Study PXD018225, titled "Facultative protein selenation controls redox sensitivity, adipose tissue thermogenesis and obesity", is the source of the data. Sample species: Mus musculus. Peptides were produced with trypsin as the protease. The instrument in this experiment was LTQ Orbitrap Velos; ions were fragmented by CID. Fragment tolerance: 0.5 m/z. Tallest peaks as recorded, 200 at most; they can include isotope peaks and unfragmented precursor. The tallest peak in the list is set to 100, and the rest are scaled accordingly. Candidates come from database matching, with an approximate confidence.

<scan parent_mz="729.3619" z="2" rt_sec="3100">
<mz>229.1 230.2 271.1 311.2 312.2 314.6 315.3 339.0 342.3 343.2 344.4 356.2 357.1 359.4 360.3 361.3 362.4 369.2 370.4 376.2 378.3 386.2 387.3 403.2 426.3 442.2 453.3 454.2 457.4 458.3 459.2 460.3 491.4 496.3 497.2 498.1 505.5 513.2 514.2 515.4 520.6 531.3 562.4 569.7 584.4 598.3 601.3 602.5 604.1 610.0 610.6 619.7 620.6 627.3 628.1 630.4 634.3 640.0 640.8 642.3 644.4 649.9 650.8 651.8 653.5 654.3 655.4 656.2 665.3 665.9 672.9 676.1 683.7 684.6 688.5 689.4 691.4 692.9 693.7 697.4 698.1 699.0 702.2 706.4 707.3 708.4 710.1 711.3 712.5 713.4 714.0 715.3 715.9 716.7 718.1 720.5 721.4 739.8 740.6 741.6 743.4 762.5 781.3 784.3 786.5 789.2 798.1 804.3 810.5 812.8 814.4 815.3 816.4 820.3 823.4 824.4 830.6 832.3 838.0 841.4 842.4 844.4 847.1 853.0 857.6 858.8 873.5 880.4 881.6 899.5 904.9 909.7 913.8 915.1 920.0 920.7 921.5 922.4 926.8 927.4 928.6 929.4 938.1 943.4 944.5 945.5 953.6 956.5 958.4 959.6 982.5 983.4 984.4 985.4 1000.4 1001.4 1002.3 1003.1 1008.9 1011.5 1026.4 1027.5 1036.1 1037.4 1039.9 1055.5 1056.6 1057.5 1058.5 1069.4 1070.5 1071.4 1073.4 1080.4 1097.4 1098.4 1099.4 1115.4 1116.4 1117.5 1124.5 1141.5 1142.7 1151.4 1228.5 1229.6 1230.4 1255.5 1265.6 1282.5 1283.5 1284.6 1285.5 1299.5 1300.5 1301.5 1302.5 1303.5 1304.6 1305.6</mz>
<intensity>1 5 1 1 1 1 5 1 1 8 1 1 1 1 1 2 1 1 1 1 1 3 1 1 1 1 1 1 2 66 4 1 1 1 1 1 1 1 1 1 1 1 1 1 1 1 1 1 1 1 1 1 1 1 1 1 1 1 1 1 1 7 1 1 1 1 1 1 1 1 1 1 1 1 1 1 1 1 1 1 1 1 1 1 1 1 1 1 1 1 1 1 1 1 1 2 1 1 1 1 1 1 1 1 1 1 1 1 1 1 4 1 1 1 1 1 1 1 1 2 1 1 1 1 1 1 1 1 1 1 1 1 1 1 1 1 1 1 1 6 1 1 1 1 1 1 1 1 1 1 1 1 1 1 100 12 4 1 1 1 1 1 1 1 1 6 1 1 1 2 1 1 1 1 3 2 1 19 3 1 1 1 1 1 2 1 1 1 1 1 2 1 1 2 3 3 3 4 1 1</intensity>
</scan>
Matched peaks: 315.3 (a1), 343.2 (b1), 386.2 (y2-NH3), 387.3 (y2-NH3 isotope), 458.3 (b2), 459.2 (b2 isotope), 720.5 (parent-H2O++), 814.4 (b5), 815.3 (b5 isotope), 927.4 (b6), 928.6 (b6 isotope), 1000.4 (y7), 1001.4 (y7 isotope), 1055.5 (b7), 1056.6 (b7 isotope), 1097.4 (y8-H2O), 1098.4 (y8-H2O isotope), 1115.4 (y8), 1116.4 (y8 isotope), 1283.5 (b8), 1284.6 (b8 isotope)
Proposed peptide: (tmt)-IN(deam)GC(nem)AIQC(nem)R, probability 99%
Chemical formula: C58[13C]4H101N16[15N]O19S2 | Theoretical neutral mass: 1456.7006 Da | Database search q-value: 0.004 | Observed mass: 1456.709 Da | Order not fixed by the main ion series: G3-A5